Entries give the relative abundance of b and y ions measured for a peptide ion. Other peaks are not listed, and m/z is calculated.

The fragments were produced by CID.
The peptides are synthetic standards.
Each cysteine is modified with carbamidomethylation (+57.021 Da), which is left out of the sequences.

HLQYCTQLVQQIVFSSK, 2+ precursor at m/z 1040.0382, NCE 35
mz[321.177]=26 [y3]
mz[379.209]=18 [b3]
mz[468.245]=85 [y4]
mz[518.295]=5 [y9 2+]
mz[522.750]=5 [b8 2+]
mz[542.272]=26 [b4]
mz[567.314]=54 [y5]
mz[572.284]=23 [b9 2+]
mz[574.837]=8 [y10 2+]
mz[636.314]=8 [b10 2+]
mz[638.867]=3 [y11 2+]
mz[680.398]=46 [y6]
mz[689.390]=15 [y12 2+]
mz[700.343]=15 [b11 2+]
mz[702.303]=49 [b5]
mz[756.885]=31 [b12 2+]
mz[769.406]=13 [y13 2+]
mz[803.350]=26 [b6]
mz[806.419]=13 [b13 2+]
mz[808.456]=49 [y7]
mz[850.937]=15 [y14 2+]
mz[879.953]=13 [b14 2+]
mz[914.967]=44 [y15 2+]
mz[923.469]=8 [b15 2+]
mz[931.409]=44 [b7]
mz[936.515]=90 [y8]
mz[966.985]=41 [b16 2+]
mz[971.509]=18 [y16 2+]
mz[1035.583]=3 [y9]
mz[1044.493]=8 [b8]
mz[1143.562]=100 [b9]
mz[1148.667]=41 [y10]
mz[1271.620]=23 [b10]
mz[1276.726]=26 [y11]
mz[1377.774]=33 [y12]
mz[1399.679]=31 [b11]
mz[1512.763]=26 [b12]
mz[1537.804]=33 [y13]
mz[1611.831]=21 [b13]
mz[1700.868]=21 [y14]
mz[1758.900]=8 [b14]
mz[1828.926]=15 [y15]

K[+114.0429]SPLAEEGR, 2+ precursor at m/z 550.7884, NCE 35
mz[175.119]=3 [y1]
mz[232.140]=5 [y2]
mz[330.177]=21 [b2]
mz[361.183]=6 [y3]
mz[386.203]=4 [y7 2+]
mz[427.230]=1 [b3]
mz[429.719]=2 [y8 2+]
mz[435.222]=2 [b7 2+]
mz[490.226]=9 [y4]
mz[540.314]=11 [b4]
mz[561.263]=10 [y5]
mz[611.351]=6 [b5]
mz[674.347]=5 [y6]
mz[740.394]=4 [b6]
mz[771.400]=100 [y7]
mz[858.432]=6 [y8]
mz[869.436]=6 [b7]
mz[926.458]=1 [b8]

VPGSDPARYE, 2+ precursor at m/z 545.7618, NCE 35
mz[197.128]=2 [b2]
mz[311.124]=2 [y2]
mz[341.182]=2 [b4]
mz[456.209]=28 [b5]
mz[467.225]=1 [y3]
mz[472.235]=2 [b9 2+]
mz[496.228]=100 [y9 2+]
mz[635.315]=45 [y5]
mz[750.342]=4 [y6]
mz[780.400]=1 [b8]
mz[837.374]=2 [y7]
mz[894.395]=14 [y8]
mz[943.463]=2 [b9]
mz[991.448]=2 [y9]

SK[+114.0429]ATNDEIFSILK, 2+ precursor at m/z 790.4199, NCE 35
mz[260.197]=8 [y2]
mz[330.177]=19 [b2]
mz[366.170]=1 [b6 2+]
mz[373.281]=4 [y3]
mz[401.214]=19 [b3]
mz[425.258]=2 [y7 2+]
mz[430.691]=1 [b7 2+]
mz[460.313]=17 [y4]
mz[487.233]=2 [b8 2+]
mz[502.262]=7 [b4]
mz[560.767]=2 [b9 2+]
mz[590.316]=2 [y10 2+]
mz[604.283]=2 [b10 2+]
mz[607.381]=29 [y5]
mz[616.305]=7 [b5]
mz[625.835]=2 [y11 2+]
mz[660.825]=2 [b11 2+]
mz[717.367]=2 [b12 2+]
mz[720.465]=14 [y6]
mz[731.332]=9 [b6]
mz[746.904]=13 [y12 2+]
mz[849.508]=16 [y7]
mz[860.374]=5 [b7]
mz[964.535]=21 [y8]
mz[973.458]=16 [b8]
mz[1078.578]=26 [y9]
mz[1120.527]=11 [b9]
mz[1179.626]=60 [y10]
mz[1207.559]=5 [b10]
mz[1250.663]=100 [y11]
mz[1320.643]=12 [b11]
mz[1433.727]=9 [b12]

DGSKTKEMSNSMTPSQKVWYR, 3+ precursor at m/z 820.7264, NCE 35
mz[489.230]=11 [b5]
mz[524.262]=21 [y3]
mz[532.288]=42 [y8 2+]
mz[582.812]=11 [y9 2+]
mz[583.261]=11 [b11 2+]
mz[617.325]=5 [b6]
mz[623.330]=21 [y4]
mz[691.848]=11 [y11 2+]
mz[699.305]=16 [b13 2+]
mz[746.368]=21 [b7]
mz[747.832]=11 [b14 2+]
mz[748.869]=16 [y12 2+]
mz[751.425]=16 [y5]
mz[791.348]=32 [b15 2+]
mz[792.385]=16 [y13 2+]
mz[857.906]=11 [y14 2+]
mz[879.484]=11 [y6]
mz[919.425]=11 [b17 2+]
mz[922.427]=32 [y15 2+]
mz[964.440]=11 [b9]
mz[966.516]=11 [y7]
mz[968.959]=16 [b18 2+]
mz[986.474]=37 [y16 2+]
mz[1036.998]=42 [y17 2+]
mz[1061.998]=5 [b19 2+]
mz[1063.568]=100 [y8]
mz[1143.530]=11 [b20 2+]
mz[1144.562]=5 [y19 2+]
mz[1164.616]=32 [y9]
mz[1165.515]=11 [b11]
mz[1296.556]=11 [b12]
mz[1397.604]=11 [b13]

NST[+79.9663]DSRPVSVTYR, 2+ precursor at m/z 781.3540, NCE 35
mz[338.182]=1 [y2]
mz[439.230]=3 [y3]
mz[469.192]=2 [b8 2+]
mz[489.280]=5 [y8 2+]
mz[532.796]=100 [y9 2+]
mz[538.298]=3 [y4]
mz[590.309]=44 [y10 2+]
mz[625.330]=4 [y5]
mz[680.816]=4 [y11 2+]
mz[694.298]=2 [b12 2+]
mz[724.399]=34 [y6]
mz[741.256]=28 [b6]
mz[821.452]=42 [y7]
mz[937.378]=2 [b8]

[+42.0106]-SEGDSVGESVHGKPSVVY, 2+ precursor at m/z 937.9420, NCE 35
mz[281.150]=2 [y2]
mz[316.114]=7 [b3]
mz[431.141]=17 [b4]
mz[467.250]=1 [y4]
mz[493.277]=1 [y9 2+]
mz[518.173]=39 [b5]
mz[536.793]=2 [y10 2+]
mz[563.736]=8 [b11 2+]
mz[564.303]=48 [y5]
mz[601.314]=2 [y11 2+]
mz[617.241]=19 [b6]
mz[629.825]=11 [y12 2+]
mz[656.294]=12 [b13 2+]
mz[674.263]=24 [b7]
mz[679.359]=8 [y13 2+]
mz[692.398]=19 [y6]
mz[704.821]=2 [b14 2+]
mz[722.875]=58 [y14 2+]
mz[748.337]=1 [b15 2+]
mz[749.419]=83 [y7]
mz[780.389]=9 [y15 2+]
mz[797.871]=6 [b16 2+]
mz[803.305]=12 [b8]
mz[808.899]=29 [y16 2+]
mz[847.405]=19 [b17 2+]
mz[873.421]=24 [y17 2+]
mz[886.478]=97 [y8]
mz[890.337]=4 [b9]
mz[985.547]=19 [y9]
mz[989.406]=1 [b10]
mz[1072.579]=57 [y10]
mz[1126.465]=86 [b11]
mz[1183.486]=22 [b12]
mz[1201.621]=15 [y11]
mz[1258.643]=100 [y12]
mz[1311.581]=97 [b13]
mz[1357.711]=10 [y13]
mz[1408.634]=1 [b14]
mz[1444.743]=7 [y14]
mz[1495.666]=3 [b15]
mz[1559.770]=2 [y15]
mz[1594.734]=5 [b16]
mz[1616.792]=2 [y16]

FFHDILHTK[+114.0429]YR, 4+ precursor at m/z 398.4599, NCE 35
mz[216.605]=2 [b3 2+]
mz[274.119]=8 [b4 2+]
mz[295.144]=4 [b2]
mz[304.157]=1 [b7 3+]
mz[330.661]=1 [b5 2+]
mz[338.182]=5 [y2]
mz[341.188]=7 [y4 2+]
mz[348.870]=3 [y7 3+]
mz[387.203]=9 [b6 2+]
mz[409.717]=3 [y5 2+]
mz[418.552]=2 [b9 3+]
mz[432.203]=3 [b3]
mz[432.898]=32 [y9 3+]
mz[455.732]=8 [b7 2+]
mz[466.259]=11 [y6 2+]
mz[481.921]=100 [y10 3+]
mz[506.256]=26 [b8 2+]
mz[522.801]=7 [y7 2+]
mz[547.230]=5 [b4]
mz[580.320]=13 [y3]
mz[681.368]=3 [y4]

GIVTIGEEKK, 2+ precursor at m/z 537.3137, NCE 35
mz[171.113]=8 [b2]
mz[270.181]=10 [b3]
mz[275.208]=19 [y2]
mz[295.661]=2 [y5 2+]
mz[352.203]=3 [y6 2+]
mz[371.229]=14 [b4]
mz[402.727]=13 [y7 2+]
mz[404.250]=7 [y3]
mz[452.261]=100 [y8 2+]
mz[484.313]=6 [b5]
mz[508.803]=3 [y9 2+]
mz[590.314]=69 [y5]
mz[670.377]=3 [b7]
mz[703.398]=35 [y6]
mz[799.420]=11 [b8]
mz[804.446]=65 [y7]
mz[903.515]=26 [y8]
mz[927.515]=4 [b9]

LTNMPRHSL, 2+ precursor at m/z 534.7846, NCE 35
mz[215.139]=5 [b2]
mz[219.134]=10 [y2]
mz[256.651]=1 [y4 2+]
mz[305.177]=2 [y5 2+]
mz[329.182]=23 [b3]
mz[356.193]=4 [y3]
mz[357.192]=2 [b6 2+]
mz[370.697]=4 [y6 2+]
mz[425.721]=7 [b7 2+]
mz[427.719]=46 [y7 2+]
mz[460.222]=37 [b4]
mz[469.237]=100 [b8 2+]
mz[478.243]=83 [y8 2+]
mz[512.294]=26 [y4]
mz[609.347]=100 [y5]
mz[713.376]=5 [b6]
mz[740.387]=19 [y6]
mz[850.435]=18 [b7]
mz[854.430]=33 [y7]
mz[937.467]=5 [b8]
mz[955.478]=3 [y8]

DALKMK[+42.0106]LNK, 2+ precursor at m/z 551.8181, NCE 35
mz[187.071]=8 [b2]
mz[214.629]=1 [b4 2+]
mz[261.156]=11 [y2]
mz[300.155]=11 [b3]
mz[338.197]=4 [y5 2+]
mz[374.240]=13 [y3]
mz[402.244]=34 [y6 2+]
mz[421.744]=3 [b7 2+]
mz[428.250]=5 [b4]
mz[458.786]=56 [y7 2+]
mz[478.765]=5 [b8 2+]
mz[494.305]=84 [y8 2+]
mz[544.345]=27 [y4]
mz[559.291]=10 [b5]
mz[675.386]=100 [y5]
mz[729.396]=27 [b6]
mz[803.481]=47 [y6]
mz[842.480]=27 [b7]
mz[916.565]=8 [y7]
mz[956.523]=18 [b8]

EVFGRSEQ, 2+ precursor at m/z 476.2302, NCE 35
mz[147.076]=20 [y1]
mz[229.118]=16 [b2]
mz[276.119]=3 [y2]
mz[338.674]=6 [b6 2+]
mz[362.175]=100 [y6 2+]
mz[363.151]=37 [y3]
mz[376.187]=18 [b3]
mz[403.196]=4 [b7 2+]
mz[411.709]=4 [y7 2+]
mz[433.208]=1 [b4]
mz[519.252]=7 [y4]
mz[576.274]=55 [y5]
mz[589.309]=3 [b5]
mz[723.342]=54 [y6]
mz[805.384]=8 [b7]
mz[822.410]=2 [y7]

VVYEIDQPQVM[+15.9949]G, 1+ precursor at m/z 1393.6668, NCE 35
mz[547.254]=100 [y5]
mz[604.334]=4 [b5]
mz[675.313]=8 [y6]
mz[719.361]=3 [b6]
mz[790.340]=6 [y7]
mz[847.420]=31 [b7]
mz[903.424]=5 [y8]
mz[944.472]=5 [b8]
mz[1032.467]=6 [y9]
mz[1072.531]=18 [b9]
mz[1171.599]=95 [b10]
mz[1195.530]=10 [y10]
mz[1318.635]=74 [b11]